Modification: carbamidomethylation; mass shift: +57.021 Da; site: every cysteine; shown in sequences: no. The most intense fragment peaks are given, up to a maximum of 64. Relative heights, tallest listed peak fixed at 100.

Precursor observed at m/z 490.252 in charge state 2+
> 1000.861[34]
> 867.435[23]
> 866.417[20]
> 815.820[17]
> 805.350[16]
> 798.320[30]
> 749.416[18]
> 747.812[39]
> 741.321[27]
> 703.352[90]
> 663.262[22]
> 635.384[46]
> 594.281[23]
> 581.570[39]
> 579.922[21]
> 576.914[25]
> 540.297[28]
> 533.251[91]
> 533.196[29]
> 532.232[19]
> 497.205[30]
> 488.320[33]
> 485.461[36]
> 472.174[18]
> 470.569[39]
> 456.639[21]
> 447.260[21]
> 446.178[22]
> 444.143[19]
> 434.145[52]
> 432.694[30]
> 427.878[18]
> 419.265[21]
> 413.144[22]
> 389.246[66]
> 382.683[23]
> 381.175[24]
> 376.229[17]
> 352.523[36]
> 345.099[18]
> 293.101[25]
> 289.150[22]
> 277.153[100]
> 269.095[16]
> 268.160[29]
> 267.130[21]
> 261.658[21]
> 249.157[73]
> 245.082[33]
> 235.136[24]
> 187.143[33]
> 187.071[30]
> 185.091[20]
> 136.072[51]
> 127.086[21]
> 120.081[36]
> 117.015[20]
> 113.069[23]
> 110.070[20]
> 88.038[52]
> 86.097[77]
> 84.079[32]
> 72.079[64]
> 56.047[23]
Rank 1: DDNFVTIR [90%]
Calculated monoisotopic mass: 978.4771 Da
Matched intensity: 20%
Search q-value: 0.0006
Measured neutral mass: 978.489 Da
Order not fixed by the main ion series: T6-I7
Annotated peaks: 72.08 Imm-V, 86.10 Imm-L/I, 88.04 a1, 120.08 Imm-F, 345.10 b3, 389.25 y3, 488.32 y4, 635.38 y5, 749.42 y6, 805.35 b7

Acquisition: The sample derives from Haloferax mediterranei ATCC 33500. The peptides result from digestion with trypsin. Fragmentation mode: CID.